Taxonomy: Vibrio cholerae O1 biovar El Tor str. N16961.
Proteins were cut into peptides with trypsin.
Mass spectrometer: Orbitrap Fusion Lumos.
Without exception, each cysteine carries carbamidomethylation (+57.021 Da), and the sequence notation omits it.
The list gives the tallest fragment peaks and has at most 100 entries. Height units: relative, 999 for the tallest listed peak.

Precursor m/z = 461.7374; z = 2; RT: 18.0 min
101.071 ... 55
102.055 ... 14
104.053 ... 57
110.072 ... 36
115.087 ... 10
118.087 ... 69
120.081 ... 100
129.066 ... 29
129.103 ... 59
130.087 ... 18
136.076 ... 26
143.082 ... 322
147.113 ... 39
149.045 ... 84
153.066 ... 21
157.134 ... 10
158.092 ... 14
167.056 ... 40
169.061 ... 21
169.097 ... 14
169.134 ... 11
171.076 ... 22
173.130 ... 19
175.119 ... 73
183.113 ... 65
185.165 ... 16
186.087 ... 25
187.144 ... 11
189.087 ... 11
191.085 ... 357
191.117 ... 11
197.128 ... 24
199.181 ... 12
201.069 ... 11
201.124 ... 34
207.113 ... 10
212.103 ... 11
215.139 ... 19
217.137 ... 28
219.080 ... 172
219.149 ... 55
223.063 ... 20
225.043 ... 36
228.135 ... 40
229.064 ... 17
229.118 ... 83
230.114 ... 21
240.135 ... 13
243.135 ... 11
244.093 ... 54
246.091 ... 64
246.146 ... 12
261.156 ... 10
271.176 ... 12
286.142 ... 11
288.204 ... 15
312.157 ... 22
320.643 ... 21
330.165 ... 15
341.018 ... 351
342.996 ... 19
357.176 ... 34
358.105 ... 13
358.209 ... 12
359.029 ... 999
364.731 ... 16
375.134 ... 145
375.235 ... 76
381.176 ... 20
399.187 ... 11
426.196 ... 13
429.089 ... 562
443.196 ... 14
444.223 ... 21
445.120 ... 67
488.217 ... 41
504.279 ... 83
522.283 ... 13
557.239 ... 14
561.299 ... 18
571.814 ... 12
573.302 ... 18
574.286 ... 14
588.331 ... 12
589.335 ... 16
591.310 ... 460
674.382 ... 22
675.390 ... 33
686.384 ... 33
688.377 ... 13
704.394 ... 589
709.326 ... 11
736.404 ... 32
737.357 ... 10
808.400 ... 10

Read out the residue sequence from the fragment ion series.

Precursor m/z 461.7374, charge 2+, neutral mass 921.460 Da.

Reading from the C-terminal end, the y series starts at water plus a proton (19.018):
y1 175.119: +156.101 = R
y2 288.204: +113.085 = L/I
y3 375.235: +87.031 = S
y4 504.279: +129.044 = E
y5 591.310: +87.031 = S
y6 704.394: +113.084 = L/I
From the final y ion to the full peptide (MH+): 218.07 = a gap that could be A + M(+15.99), or M + S

These steps get as far as {218.07}LSESLR, leaving the gaps open. Each L may be isoleucine.

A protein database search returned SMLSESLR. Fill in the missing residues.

SM weighs 218.073, for the gap of 218.07.
Its calculated mass is 921.459 Da, and the precursor gives 921.460.

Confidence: secure
Fragment ions: 704.394 = y6 | 591.310 = y5 | 191.085 = a2 | 219.080 = b2 | 504.279 = y4 | 375.235 = y3 | 175.119 = y1 | 104.053 = imm(M) | 686.384 = y6-H2O | 312.157 = internal LSE-H2O | 573.302 = y5-H2O | 330.165 = internal LSE | 288.204 = y2 | 102.055 = imm(E) | 158.092 = y1-NH3 | 574.286 = y5-NH3 | 271.176 = y2-NH3 | 358.209 = y3-NH3 | 201.069 = b2-H2O